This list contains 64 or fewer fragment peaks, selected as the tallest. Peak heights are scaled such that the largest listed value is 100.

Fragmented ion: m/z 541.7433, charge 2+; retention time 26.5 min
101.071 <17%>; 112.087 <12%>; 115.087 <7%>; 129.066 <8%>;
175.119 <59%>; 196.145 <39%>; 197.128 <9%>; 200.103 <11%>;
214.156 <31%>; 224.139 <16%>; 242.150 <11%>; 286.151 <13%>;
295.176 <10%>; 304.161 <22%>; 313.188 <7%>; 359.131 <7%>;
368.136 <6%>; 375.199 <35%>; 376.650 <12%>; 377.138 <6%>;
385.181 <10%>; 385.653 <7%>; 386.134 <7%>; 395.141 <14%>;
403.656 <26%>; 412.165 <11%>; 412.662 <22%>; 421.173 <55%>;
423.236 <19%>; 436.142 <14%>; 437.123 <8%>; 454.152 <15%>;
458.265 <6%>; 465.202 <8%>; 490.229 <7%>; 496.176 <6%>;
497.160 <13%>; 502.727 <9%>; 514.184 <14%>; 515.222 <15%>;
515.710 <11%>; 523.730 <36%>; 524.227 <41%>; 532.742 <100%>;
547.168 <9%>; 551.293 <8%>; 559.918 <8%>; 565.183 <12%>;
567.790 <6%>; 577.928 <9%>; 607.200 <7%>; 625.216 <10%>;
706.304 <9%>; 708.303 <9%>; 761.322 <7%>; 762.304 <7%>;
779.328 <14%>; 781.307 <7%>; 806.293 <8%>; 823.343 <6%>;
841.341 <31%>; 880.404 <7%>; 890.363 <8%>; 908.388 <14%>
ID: QIAQQDAER with an aluminium ion in place of three protons (+23.958 Da) (unlocalised)
Reliability: high, 90%
Protein match: Prohibitin-1 (PHB1, P40961); Location: 189-197; Neutral mass: 1081.472 Da
Fragment ions: 532.742 = parent-H2O²⁺ | 175.119 = y1 | 421.173 = y7²⁺ | 375.199 = y3 | 214.156 = a2 | 841.341 = y7 | 412.662 = y7-NH3²⁺ | 304.161 = y2 | 423.236 = b4-H2O | 101.071 = a1 | 224.139 = b2-H2O | 779.328 = b7 | 514.184 = y4 | 497.160 = y4-NH3 | 286.151 = y2-H2O | 376.650 = y6-H2O²⁺ | 112.087 = Imm-R-NH3 | 412.165 = y7-H2O²⁺ | 242.150 = b2 | 200.103 = internal-AQ | 295.176 = b3-H2O | 625.216 = y5-NH3 | 551.293 = b5-H2O | 890.363 = b8-H2O | 313.188 = b3 | 385.653 = y6²⁺ | 762.304 = b7-NH3 | 761.322 = b7-H2O | 377.138 = y6-NH3²⁺ | 496.176 = y4-H2O

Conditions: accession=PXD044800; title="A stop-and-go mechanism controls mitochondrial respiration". Source species: Saccharomyces cerevisiae. Proteolysis: trypsin. Analysis was carried out on Orbitrap Exploris 480.